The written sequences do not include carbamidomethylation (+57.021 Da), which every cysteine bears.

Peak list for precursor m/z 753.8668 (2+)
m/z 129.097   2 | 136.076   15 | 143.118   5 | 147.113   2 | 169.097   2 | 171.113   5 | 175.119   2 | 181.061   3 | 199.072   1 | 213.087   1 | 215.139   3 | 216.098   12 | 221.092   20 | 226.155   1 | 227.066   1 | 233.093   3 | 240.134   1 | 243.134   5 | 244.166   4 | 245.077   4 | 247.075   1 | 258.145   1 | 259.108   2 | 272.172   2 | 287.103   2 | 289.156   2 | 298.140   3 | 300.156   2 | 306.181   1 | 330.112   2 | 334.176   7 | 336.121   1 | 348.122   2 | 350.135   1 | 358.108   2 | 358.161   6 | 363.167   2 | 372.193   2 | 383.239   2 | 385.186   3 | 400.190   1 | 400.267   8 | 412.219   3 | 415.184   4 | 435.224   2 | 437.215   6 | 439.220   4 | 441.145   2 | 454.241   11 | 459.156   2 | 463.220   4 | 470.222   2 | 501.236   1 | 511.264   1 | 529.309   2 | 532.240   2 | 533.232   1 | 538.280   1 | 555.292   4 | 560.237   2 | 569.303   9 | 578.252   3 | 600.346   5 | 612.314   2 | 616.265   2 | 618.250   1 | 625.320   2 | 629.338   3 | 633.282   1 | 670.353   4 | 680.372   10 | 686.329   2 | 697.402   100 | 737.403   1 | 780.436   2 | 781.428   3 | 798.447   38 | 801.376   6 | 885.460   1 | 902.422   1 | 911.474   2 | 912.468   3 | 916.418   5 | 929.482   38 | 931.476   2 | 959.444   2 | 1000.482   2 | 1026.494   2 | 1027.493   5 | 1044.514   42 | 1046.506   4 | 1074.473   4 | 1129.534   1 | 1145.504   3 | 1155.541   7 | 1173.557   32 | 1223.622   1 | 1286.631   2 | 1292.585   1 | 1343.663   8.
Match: YGLEDMTPAERPK
Match probability: 99%
Next best: nothing close
Mods: none | Elemental formula: C65H103N17O22S | Precursor mass error: +0.4 ppm | Explained intensity: 75% | Measured neutral mass: 1505.719 Da | Stretches of unproven order: none
Peak annotations:
Y immonium 136.08
internal GL-CO 143.12
y1 147.11
internal PA 169.10
internal GL 171.11
internal LE-CO 215.14
b2 221.09
y2-H2O 226.16
internal ED-H2O 227.07
internal MT 233.09
internal LE 243.13
y2 244.17
internal ED 245.08
internal DM 247.08
internal PAE 298.14
internal GLE 300.16
a3 306.18
internal DMT-H2O 330.11
b3 334.18
internal DMT 348.12
internal LED 358.16
y3-NH3 383.24
y3 400.27
internal GLED 415.18
a4 435.22
internal PAER 454.24
b4 463.22
y4 529.31
b5-H2O 560.24
y5 600.35
y6-NH3 680.37
y6 697.40
y7-H2O 780.44
y7 798.45
y8-H2O 911.47
y8-NH3 912.47
y8 929.48
y9-NH3 1027.49
y9 1044.51
y10-H2O 1155.54
y10 1173.56
y11 1286.63
y12 1343.66

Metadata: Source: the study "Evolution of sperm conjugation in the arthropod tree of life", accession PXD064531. Sample conditions: organism: Cuerna striata; material: spermatostyles (pooled from several males); extract: SDS-PAGE gel slice, in-gel tryptic digest; fraction: gel slice 3. Enzymatic digestion was performed using trypsin. Acquisition was done on Orbitrap Fusion Lumos.